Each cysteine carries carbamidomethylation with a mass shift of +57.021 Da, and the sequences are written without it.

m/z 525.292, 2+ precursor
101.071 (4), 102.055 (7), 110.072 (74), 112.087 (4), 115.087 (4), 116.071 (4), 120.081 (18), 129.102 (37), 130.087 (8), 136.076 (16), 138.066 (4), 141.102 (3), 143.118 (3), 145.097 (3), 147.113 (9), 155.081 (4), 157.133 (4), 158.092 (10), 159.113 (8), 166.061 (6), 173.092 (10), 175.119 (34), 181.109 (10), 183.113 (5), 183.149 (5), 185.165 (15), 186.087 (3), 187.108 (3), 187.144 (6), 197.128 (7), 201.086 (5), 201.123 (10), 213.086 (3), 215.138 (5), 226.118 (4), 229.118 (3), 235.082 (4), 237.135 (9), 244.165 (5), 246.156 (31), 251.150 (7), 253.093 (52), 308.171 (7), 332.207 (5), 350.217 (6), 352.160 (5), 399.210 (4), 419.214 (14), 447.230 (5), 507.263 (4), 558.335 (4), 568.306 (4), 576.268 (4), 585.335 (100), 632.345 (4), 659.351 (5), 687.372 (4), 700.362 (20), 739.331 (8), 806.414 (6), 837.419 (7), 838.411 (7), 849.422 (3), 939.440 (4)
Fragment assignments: 175.119 is y1 +R | 246.156 is y2 +A | 585.335 is y5 +PIE | 700.362 is y6 +D | 837.419 is y7 +H | 419.214 is y7^2+ | 350.217 is b3 +LVH | 158.092 is y1-17 | 568.306 is y5-17 | 332.207 is b3-18 | 447.230 is b4-18 | 185.165 is a2 | 173.092 is internal EA-28 | 201.086 is internal EA | 213.086 is internal DP | 237.135 is internal VH | 253.093 is internal HD | 352.160 is internal VHD | 102.055 is immonium E | 110.072 is immonium H | 112.087 is immonium R-17
Call: LVHDPIEAR [firm]
Modified residues: none
Elemental formula: C46H76N14O14
Theoretical neutral mass: 1048.5665 Da
Share of listed intensity explained: 60%
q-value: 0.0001
From protein: Elongation factor 3 (NCU09903, Q7S0E4)
Protein positions: 318-326
Observed mass: 1048.569 Da

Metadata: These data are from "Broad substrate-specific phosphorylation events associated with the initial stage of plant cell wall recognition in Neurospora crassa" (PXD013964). The sample is from Neurospora crassa. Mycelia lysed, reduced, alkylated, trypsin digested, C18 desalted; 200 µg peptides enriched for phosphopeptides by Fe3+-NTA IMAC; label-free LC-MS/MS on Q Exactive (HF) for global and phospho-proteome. Conditions of this sample: strain: FGSC 2489; genotype: wild type; medium: Vogel's salts, pre-grown on 2% sucrose; treatment: glucomannodextrins; dose: 2 mM; time: 2 minute. For digestion, trypsin was used.